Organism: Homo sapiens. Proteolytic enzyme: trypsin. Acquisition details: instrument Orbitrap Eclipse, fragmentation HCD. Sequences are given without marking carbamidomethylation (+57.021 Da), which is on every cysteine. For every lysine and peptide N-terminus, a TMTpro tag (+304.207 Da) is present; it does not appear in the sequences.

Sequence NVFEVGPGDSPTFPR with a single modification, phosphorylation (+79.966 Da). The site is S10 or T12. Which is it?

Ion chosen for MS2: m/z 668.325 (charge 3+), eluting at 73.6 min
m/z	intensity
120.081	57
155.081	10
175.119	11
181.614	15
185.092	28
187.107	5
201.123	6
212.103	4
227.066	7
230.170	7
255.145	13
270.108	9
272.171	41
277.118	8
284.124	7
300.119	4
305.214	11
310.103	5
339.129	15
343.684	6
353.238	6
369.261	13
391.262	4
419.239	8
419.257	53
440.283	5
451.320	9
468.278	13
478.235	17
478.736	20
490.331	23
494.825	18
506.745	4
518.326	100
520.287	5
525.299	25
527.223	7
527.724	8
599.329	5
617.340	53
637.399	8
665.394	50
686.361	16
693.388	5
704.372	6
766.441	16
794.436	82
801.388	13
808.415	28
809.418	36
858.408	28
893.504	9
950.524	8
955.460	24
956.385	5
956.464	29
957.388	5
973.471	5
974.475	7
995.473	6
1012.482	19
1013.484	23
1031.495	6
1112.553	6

S10 carries the modification: NVFEVGPGDS[Phospho]PTFPR. Ion(s) y(4) at 520.287 and y(5) at 617.340: match for S10, no match for T12.

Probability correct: 99%
Peaks accounted for:
imm F 120.081
internal-GP 155.081
y(1) 175.119
internal-GPG 212.103
y(2)-NH3 255.145
internal-PGD 270.108
y(2) 272.171
internal-FE 277.118
intact tag 305.214
y(6)-H3PO4 2+ 343.684
a(1) 391.262
y(3) 419.239
b(1) 419.257
y(9)-H3PO4 2+ 478.235
y(9)-H3PO4 2+ isotope 478.736
a(2) 490.331
y(10)-H3PO4 2+ 506.745
b(2) 518.326
y(4) 520.287
y(9) 2+ 527.223
y(9) 2+ isotope 527.724
y(5)-H2O 599.329
y(5) 617.340
a(3) 637.399
b(3) 665.394
y(6)-H3PO4 686.361
a(4) 766.441
b(4) 794.436
y(7)-H3PO4 801.388
y(8)-H3PO4 858.408
b(5) 893.504
b(6) 950.524
y(9)-H3PO4 955.460
y(8) 956.385
y(9)-H3PO4 isotope 956.464
y(8) isotope 957.388
y(10)-H3PO4 1012.482
y(10)-H3PO4 isotope 1013.484